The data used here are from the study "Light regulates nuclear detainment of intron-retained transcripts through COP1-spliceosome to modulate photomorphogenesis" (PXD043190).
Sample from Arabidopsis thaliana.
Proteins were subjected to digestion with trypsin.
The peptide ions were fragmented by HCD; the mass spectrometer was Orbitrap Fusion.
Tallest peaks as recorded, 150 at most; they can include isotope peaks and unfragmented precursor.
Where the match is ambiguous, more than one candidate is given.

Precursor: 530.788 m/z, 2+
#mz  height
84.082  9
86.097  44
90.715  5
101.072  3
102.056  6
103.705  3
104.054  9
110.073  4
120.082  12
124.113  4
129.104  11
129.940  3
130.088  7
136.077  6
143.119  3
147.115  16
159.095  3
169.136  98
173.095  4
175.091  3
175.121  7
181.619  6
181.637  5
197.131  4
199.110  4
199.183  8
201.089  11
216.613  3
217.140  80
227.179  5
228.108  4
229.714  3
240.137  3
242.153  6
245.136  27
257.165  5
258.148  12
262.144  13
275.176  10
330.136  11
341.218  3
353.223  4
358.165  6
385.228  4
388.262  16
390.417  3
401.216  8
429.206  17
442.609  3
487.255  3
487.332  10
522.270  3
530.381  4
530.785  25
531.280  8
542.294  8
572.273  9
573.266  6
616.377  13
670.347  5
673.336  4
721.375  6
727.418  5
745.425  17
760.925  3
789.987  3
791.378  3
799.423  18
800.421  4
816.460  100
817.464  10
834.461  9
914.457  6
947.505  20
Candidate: LMAEEVLQK 0.99
PTMs: none
Elemental formula: C46H81N11O15S
Theoretical neutral mass: 1059.5634 Da
Matched intensity: 58%
Bonds covered: 8 of 8
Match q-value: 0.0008
Precursor neutral mass: 1059.561 Da
Peak annotations: {"84.082": "Imm-K-NH3", "86.097": "Imm-L/I", "101.072": "Imm-Q", "102.056": "Imm-E", "104.054": "Imm-M", "129.104": "y1-H2O", "130.088": "y1-NH3", "147.115": "y1", "173.095": "int. AE-CO", "201.089": "int. AE", "217.140": "a2", "242.153": "int. LQ", "245.136": "b2", "257.165": "y2-H2O", "258.148": "y2-NH3", "275.176": "y2", "330.136": "int. AEE", "358.165": "int. EEV", "388.262": "y3", "429.206": "int. AEEV", "487.332": "y4", "616.377": "y5", "673.336": "b6", "727.418": "y6-H2O", "745.425": "y6", "816.460": "y7", "817.464": "y7 isotope", "947.505": "y8"}